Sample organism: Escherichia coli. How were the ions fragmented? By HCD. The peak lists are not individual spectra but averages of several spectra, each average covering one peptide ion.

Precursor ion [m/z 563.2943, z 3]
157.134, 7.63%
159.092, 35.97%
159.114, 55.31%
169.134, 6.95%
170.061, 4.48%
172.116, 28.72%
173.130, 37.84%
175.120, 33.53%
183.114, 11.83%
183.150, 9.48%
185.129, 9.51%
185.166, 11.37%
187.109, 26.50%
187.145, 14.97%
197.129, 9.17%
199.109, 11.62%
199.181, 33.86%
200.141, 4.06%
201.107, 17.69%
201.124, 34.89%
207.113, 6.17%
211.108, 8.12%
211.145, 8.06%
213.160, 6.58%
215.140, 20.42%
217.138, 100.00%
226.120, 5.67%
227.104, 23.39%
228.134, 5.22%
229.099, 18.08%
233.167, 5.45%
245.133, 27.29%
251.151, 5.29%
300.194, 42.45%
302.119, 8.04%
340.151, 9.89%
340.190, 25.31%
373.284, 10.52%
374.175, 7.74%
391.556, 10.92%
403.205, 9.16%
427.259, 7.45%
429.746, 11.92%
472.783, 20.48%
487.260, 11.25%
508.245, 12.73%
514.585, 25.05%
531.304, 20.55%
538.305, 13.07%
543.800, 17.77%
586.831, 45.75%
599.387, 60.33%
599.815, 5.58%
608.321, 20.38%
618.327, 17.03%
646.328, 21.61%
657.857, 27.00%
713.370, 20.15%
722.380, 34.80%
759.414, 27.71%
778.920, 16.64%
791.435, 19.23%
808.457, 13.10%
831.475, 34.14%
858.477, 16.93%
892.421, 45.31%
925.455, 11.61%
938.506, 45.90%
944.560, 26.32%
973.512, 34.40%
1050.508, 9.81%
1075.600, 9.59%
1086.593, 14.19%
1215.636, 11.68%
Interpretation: MLEVEIDVLDKNNR (99%)
PTMs: none | Formula: C71H122N20O25S | Calculated monoisotopic mass: 1686.8611 Da | Backbone bonds with an ion: 12 of 13 | Residues whose order the peaks leave open: none
Interpreted peaks:
175.120,y1
403.205,y3
531.304,y4
646.328,y5
759.414,y6
858.477,y7
429.746,y7^2
973.512,y8
487.260,y8^2
1086.593,y9
543.800,y9^2
1215.636,y10
608.321,y10^2
657.857,y11^2
722.380,y12^2
778.920,y13^2
245.133,b2
374.175,b3
713.370,y12-H2O^2
217.138,a2